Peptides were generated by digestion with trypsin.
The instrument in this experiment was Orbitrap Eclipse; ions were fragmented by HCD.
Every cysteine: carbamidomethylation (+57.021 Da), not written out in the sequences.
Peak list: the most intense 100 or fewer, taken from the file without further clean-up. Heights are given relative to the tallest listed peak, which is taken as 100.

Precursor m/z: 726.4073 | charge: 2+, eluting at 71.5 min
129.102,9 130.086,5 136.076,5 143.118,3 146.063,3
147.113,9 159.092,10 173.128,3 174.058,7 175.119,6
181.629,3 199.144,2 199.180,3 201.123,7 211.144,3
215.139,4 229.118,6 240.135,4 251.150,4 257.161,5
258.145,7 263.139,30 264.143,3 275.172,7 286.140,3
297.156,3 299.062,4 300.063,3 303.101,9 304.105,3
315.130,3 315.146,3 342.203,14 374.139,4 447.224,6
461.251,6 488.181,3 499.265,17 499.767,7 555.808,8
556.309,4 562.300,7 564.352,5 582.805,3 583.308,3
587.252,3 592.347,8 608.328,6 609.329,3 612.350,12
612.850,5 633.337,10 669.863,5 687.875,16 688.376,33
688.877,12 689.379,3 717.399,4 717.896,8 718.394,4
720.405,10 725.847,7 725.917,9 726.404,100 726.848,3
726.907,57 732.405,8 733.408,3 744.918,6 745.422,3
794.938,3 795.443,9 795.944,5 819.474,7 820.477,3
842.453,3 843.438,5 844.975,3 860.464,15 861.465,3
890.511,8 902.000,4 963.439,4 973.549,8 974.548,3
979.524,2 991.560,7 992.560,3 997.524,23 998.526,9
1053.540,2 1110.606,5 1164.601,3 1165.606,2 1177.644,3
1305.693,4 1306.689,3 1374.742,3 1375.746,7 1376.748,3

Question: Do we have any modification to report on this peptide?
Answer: Modifications to report: none.

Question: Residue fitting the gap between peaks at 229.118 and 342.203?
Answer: A difference of 113.085 is observed; it matches leucine or isoleucine (L/I), residue mass 113.084.

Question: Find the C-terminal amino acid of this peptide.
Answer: It is lysine (K).

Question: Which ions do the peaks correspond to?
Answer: 147.113: y1 +K, 275.172: y2 +Q, 461.251: y3 +W, 562.300: y4 +T, 633.337: y5 +A, 732.405: y6 +V, 860.464: y7 +Q, 997.524: y8 +H, 499.265: y8++, 1110.606: y9 +L, 555.808: y9++, 612.350: y10++ +I, 669.863: y11++ +D, 229.118: b2 +LD, 342.203: b3 +I, 592.347: b5 +LH, 720.405: b6 +Q, 819.474: b7 +V, 890.511: b8 +A, 991.560: b9 +T, 1177.644: b10 +W, 1305.693: b11 +Q, 129.102: y1-H2O, 130.086: y1-NH3, 257.161: y2-H2O, 258.145: y2-NH3, 842.453: y7-H2O, 843.438: y7-NH3, 973.549: b9-H2O, 201.123: a2, 564.352: a5, 717.399: precursor-H2O++, 717.896: precursor-NH3++, 726.404: precursor++, 251.150: int. LH, 315.146: int. WQ, 159.092: immonium W, 499.767: y8++ 13C, 556.309: y9++ 13C, 612.850: y10++ 13C, 718.394: precursor-NH3++ 13C, 726.907: precursor++ 13C, 733.408: y6 13C, 820.477: b7 13C, 861.465: y7 13C, 974.548: b9-H2O 13C, 992.560: b9 13C, 998.526: y8 13C, 1306.689: b11 13C

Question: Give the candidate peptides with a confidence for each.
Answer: LDILHQVATWQK
Estimated confidence: firm, 99%

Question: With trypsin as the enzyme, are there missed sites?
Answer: No missed cleavages.

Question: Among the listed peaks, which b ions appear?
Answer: b2, b3, b5, b6, b7, b8, b9, b10 and b11.

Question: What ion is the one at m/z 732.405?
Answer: Peak m/z 732.405 -> y6: the last 6 residues (VATWQK), charge 1+.